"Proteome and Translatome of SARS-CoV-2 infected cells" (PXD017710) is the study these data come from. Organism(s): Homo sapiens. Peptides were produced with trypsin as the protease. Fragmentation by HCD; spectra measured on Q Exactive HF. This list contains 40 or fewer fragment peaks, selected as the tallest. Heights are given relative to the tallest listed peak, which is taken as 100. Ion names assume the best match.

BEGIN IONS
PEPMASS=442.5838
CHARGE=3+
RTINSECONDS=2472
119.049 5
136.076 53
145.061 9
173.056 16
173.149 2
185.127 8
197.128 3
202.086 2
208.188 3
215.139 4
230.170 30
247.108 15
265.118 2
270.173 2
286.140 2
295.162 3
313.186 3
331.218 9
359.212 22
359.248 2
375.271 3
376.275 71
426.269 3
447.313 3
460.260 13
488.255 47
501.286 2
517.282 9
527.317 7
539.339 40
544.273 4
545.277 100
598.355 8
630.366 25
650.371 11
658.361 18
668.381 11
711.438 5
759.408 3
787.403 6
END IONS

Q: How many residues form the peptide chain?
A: 7 residues.

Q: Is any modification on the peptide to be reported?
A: Yes, the peptide is modified: a TMT 6/10/11-plex tag on the N-terminus and a TMT 6/10/11-plex tag on K7.

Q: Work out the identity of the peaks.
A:
mz,ion
376.275,y1 +K(+229.16)
539.339,y2 +Y
270.173,y2++
668.381,y3 +E
359.212,b1 +(+229.16)-E
488.255,b2 +E
545.277,b3 +G
658.361,b4 +I
787.403,b5 +E
359.248,y1-NH3
650.371,y3-H2O
331.218,a1
460.260,a2
517.282,a3
630.366,a4
759.408,a5
136.076,Imm-Y
230.170,whole tag

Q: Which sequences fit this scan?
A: (+229.16)-EEGIEYK(+229.16)
How sure: very high

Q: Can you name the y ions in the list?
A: y1, y2 and y3.

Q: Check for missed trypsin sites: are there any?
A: None were missed.